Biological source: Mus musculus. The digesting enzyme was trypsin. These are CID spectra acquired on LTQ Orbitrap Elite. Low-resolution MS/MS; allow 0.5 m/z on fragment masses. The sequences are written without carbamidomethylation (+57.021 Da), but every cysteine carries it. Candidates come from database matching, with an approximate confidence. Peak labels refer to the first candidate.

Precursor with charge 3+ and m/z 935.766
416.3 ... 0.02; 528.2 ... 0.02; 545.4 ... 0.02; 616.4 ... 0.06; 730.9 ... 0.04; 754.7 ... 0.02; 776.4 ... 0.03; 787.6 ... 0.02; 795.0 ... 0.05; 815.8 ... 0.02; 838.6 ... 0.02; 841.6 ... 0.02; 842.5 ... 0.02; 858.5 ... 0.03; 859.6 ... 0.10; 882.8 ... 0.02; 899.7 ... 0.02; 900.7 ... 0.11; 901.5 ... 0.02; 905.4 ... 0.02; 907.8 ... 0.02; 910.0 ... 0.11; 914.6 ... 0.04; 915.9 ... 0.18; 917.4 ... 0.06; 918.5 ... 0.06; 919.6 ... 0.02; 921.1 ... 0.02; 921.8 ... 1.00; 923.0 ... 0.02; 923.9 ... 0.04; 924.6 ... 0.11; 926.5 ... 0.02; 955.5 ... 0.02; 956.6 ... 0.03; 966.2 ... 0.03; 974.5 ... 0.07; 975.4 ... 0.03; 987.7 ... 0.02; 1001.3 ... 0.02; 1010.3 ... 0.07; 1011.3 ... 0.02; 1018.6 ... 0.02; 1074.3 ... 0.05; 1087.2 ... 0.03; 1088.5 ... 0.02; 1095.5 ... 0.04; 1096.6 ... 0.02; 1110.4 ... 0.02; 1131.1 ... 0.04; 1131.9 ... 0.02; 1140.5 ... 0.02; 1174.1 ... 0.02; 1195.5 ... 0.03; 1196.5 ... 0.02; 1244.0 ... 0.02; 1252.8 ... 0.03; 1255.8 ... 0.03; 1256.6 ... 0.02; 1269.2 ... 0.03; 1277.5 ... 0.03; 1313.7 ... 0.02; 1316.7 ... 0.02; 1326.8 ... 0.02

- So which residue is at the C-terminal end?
  Residue: arginine (R).

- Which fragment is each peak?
  545.4: y4
616.4: y5 +A
1088.5: y9
795.0: b12++
859.6: b13++ +E
1095.5: b17++
1195.5: b19++ +AE

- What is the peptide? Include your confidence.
  HDCDLLREQYEEEQESKAELQR
Certainty: secure, 99%

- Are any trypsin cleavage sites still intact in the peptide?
  Cleavage did not occur after R7 and K17; the total is 2.

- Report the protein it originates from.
  Myosin-2 (Myh2, G3UW82), residues 1345 to 1366.

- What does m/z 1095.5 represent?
  m/z 1095.5 is assigned as b17++, that is, the first 17 residues (HDCDLLREQYEEEQESK), charge 2+.